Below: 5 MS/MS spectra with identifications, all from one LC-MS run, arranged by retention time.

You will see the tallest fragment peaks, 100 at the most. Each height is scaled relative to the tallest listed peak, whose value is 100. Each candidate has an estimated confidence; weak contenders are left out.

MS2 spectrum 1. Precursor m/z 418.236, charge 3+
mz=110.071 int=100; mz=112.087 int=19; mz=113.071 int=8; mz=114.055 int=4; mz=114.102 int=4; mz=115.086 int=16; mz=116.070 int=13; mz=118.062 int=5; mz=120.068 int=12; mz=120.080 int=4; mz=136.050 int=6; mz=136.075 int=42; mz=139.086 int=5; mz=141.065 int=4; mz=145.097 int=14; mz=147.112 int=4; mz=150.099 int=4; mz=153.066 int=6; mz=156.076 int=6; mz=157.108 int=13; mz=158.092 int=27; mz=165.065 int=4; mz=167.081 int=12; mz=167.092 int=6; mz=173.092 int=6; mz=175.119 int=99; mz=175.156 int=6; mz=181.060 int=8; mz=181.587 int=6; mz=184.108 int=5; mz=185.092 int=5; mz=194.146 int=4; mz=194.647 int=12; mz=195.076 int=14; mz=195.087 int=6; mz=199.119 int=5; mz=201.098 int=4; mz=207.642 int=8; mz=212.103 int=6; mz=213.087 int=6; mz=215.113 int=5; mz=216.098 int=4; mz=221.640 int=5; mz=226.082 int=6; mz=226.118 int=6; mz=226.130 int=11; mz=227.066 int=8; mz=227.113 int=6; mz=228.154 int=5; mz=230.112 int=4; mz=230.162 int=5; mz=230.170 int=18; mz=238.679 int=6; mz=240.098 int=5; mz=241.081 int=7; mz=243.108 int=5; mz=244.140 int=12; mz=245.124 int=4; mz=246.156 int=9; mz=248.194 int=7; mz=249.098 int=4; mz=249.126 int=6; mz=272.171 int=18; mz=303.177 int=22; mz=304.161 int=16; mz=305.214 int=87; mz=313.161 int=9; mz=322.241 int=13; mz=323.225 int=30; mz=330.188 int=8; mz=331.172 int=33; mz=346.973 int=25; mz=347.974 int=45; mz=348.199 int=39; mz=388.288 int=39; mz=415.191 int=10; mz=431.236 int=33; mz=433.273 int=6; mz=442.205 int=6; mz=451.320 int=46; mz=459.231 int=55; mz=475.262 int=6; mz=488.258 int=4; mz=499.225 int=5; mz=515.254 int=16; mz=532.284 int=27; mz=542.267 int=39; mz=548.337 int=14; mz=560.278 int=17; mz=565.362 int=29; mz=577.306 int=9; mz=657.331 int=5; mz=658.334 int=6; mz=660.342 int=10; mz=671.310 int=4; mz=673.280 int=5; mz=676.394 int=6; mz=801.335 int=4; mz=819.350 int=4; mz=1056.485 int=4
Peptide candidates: {"RSSQTQNK(tmtpro)": "firm"}
Matched peaks: y1 (451.320); y2 (565.362); b2 (244.140); b3 (331.172); b4 (459.231); b5 (560.278); y2-17 (548.337); y3-17 (676.394); b2-18 (226.130); b2-17 (227.113); b3-18 (313.161); b4-17 (442.205); b5-18 (542.267); b6-17 (671.310); a3 (303.177); a4 (431.236); a5 (532.284); imm(R-17) (112.087); tag ion (305.214)

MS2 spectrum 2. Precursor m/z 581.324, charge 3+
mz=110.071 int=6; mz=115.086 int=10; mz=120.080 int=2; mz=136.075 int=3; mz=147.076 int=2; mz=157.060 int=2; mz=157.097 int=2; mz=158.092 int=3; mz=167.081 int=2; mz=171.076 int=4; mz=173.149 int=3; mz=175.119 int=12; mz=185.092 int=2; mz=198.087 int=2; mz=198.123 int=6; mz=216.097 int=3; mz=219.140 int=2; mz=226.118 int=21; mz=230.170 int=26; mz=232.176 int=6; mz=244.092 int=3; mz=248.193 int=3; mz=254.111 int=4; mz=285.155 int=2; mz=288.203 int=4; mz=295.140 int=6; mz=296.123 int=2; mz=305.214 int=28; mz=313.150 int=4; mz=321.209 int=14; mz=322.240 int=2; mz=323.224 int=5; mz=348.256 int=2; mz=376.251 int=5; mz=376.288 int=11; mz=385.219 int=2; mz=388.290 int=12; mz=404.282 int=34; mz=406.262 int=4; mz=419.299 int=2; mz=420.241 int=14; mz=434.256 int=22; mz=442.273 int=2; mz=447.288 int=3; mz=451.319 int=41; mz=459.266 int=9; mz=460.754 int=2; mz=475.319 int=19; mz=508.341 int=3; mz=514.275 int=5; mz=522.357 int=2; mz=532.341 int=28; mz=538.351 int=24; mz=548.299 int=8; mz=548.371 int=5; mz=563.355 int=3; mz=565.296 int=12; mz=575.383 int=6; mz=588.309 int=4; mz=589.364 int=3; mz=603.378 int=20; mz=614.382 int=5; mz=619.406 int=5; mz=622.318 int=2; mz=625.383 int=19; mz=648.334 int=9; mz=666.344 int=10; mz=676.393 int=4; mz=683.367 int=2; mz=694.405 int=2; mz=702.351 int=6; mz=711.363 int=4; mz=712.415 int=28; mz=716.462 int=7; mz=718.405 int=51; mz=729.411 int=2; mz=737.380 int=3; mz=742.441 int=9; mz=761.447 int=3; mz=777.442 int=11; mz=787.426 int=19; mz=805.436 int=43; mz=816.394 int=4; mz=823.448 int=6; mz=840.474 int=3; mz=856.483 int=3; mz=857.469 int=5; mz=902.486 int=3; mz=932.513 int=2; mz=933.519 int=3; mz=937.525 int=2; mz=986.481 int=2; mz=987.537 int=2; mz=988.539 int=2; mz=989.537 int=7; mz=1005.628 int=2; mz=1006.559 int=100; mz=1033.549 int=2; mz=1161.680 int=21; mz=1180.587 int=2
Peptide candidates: {"(tmtpro)-VAGADSPQSSSK(tmtpro)": "firm"}
Matched peaks: y1 (451.319); y2 (538.351); y3 (625.383); y4 (712.415); y5 (840.474); y6 (937.525); b1 (404.282); b2 (475.319); b3 (532.341); b4 (603.378); b5 (718.405); b6 (805.436); b7 (902.486); y4-18 (694.405); y5-17 (823.448); y6-17^2+ (460.754); b6-18 (787.426); a1 (376.288); a4 (575.383); a6 (777.442); internal-SP-28 (157.097); internal-SP-18 (167.081); internal-SP (185.092); internal-QS-18 (198.087); internal-PQ-28 (198.123); internal-QS (216.097); internal-PQ (226.118); internal-GAD (244.092); internal-SPQ-18 (295.140); internal-SPQ (313.150); tag ion (305.214)

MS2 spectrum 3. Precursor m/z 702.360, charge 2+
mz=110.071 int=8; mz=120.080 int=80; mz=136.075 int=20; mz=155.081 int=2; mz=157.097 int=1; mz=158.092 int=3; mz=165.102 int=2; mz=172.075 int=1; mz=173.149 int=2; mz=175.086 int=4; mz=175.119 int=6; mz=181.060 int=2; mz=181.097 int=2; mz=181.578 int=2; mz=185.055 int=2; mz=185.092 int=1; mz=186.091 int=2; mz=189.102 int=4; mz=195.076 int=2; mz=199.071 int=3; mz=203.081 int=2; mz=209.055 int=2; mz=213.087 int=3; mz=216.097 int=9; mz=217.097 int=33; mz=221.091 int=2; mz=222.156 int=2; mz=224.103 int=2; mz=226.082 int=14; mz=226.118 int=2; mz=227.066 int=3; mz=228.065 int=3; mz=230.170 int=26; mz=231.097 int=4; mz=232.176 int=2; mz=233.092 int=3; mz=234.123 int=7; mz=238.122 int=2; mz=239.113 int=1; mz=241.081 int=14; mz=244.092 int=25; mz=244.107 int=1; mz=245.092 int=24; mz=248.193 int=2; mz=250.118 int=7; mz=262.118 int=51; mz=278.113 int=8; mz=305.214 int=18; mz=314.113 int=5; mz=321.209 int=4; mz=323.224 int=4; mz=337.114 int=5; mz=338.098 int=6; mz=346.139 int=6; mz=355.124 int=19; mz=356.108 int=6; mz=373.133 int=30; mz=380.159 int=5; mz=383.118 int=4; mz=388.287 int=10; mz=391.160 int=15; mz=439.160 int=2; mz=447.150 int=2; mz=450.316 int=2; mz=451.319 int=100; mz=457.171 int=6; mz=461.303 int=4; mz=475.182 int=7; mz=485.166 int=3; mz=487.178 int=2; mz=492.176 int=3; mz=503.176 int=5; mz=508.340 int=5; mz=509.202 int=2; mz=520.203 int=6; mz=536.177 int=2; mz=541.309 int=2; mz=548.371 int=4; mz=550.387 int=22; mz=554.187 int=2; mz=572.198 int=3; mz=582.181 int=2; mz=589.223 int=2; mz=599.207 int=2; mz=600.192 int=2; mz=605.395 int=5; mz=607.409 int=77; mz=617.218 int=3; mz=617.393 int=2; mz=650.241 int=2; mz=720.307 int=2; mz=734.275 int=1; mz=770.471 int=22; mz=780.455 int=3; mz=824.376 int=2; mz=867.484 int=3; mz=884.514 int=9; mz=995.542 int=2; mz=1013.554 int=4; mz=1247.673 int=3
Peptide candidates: {"FNEENYGVK(tmtpro)": "firm"}
Matched peaks: y1 (451.319); y2 (550.387); y3 (607.409); y4 (770.471); y5 (884.514); y6 (1013.554); b2 (262.118); b3 (391.160); b4 (520.203); y5-17 (867.484); y6-18 (995.542); b2-18 (244.107); b2-17 (245.092); b4-17 (503.176); b5-17 (617.218); a2 (234.123); internal-GV (157.097); internal-NE-28 (216.097); internal-YG (221.091); internal-NE-18 (226.082); internal-NE (244.092); internal-NY-28 (250.118); internal-NY (278.113); internal-NEE-18 (355.124); internal-NEE (373.133); internal-NEEN (487.178); imm(F) (120.080); imm(Y) (136.075); tag ion (305.214)

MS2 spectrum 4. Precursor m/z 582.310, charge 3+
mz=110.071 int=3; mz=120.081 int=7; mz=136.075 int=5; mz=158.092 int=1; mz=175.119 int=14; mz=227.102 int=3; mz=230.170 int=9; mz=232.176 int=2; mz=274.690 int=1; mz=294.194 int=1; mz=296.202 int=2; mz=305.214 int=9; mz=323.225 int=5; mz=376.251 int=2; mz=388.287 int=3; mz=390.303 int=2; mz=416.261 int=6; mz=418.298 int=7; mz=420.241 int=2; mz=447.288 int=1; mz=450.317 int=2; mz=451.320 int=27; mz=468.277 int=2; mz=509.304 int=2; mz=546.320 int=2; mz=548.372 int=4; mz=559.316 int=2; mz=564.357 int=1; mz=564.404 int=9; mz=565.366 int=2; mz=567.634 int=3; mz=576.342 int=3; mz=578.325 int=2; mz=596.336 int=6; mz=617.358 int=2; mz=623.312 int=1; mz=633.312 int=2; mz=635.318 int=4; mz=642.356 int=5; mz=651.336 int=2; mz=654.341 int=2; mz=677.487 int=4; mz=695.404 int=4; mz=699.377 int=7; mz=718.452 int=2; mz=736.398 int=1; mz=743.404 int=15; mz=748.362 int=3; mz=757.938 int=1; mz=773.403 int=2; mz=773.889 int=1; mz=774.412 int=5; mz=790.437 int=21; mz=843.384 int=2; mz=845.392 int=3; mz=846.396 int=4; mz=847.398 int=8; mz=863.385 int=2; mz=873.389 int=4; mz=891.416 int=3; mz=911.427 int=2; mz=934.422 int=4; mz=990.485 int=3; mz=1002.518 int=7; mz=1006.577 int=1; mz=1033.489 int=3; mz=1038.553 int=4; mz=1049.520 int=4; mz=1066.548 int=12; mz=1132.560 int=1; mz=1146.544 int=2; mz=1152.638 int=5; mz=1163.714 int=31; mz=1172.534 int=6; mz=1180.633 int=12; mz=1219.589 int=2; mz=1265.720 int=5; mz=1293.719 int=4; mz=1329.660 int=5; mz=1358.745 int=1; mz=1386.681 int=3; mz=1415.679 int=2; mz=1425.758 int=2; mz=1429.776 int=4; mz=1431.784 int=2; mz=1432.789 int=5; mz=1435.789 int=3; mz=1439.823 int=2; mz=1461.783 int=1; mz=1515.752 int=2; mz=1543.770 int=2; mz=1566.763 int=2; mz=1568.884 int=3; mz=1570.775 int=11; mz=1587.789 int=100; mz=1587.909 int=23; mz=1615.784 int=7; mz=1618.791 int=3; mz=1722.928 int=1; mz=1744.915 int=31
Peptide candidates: {"(tmtpro)-GFSVVADTPELQR + a sodium ion in place of a proton (+21.982 Da) (site open)": "good"}
Matched peaks: y1 (175.119); y3 (416.261); y5 (642.356); y6 (743.404); b2 (509.304); b3 (596.336); b4 (695.404); b7 (1002.518); b10 (1329.660); y1-17 (158.092); y7-17 (863.385); y8-17 (934.422); y9-17 (1033.489); y10-17 (1132.560); y11-17 (1219.589); b3-18 (578.325); prec (1744.915); imm(F) (120.081); tag ion (305.214)

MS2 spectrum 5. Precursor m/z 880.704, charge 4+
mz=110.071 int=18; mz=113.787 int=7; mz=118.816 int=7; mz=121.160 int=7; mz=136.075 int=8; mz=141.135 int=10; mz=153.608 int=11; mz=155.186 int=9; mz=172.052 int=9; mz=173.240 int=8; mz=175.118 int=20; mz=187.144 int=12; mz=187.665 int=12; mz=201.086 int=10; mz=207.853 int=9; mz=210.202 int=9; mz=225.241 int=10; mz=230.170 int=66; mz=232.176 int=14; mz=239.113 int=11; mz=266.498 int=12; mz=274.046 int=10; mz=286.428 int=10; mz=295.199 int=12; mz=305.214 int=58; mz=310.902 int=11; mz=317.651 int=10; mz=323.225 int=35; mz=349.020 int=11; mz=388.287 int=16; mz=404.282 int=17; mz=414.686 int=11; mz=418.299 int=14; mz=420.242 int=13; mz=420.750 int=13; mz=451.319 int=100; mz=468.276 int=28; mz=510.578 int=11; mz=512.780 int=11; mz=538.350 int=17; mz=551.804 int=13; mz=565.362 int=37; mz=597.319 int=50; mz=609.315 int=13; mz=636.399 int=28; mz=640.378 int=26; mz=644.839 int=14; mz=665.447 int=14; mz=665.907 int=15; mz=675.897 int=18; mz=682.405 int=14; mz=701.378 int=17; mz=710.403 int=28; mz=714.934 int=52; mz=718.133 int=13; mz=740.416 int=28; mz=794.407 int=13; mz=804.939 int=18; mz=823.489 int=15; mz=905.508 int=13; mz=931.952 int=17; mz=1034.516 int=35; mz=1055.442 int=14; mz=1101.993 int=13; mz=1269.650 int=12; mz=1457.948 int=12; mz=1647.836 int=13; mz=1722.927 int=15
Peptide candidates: {"(tmtpro)-VEEANK(tmtpro)AEEN(deam)GSEALMTLDDQANK(tmtpro)": "good"}
Matched peaks: y1 (451.319); y2 (565.362); y3 (636.399); b1 (404.282); b6^2+ (640.378); b7^2+ (675.897); b8^2+ (740.416); b9^2+ (804.939); b14^2+ (1034.516); tag ion (305.214)

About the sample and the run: The biological material was derived from Mus musculus. Experimental condition: material: chondrocytes; extract: total protein (unenriched); fraction: 02. Digestion enzyme: trypsin. Measured on Orbitrap Fusion Lumos.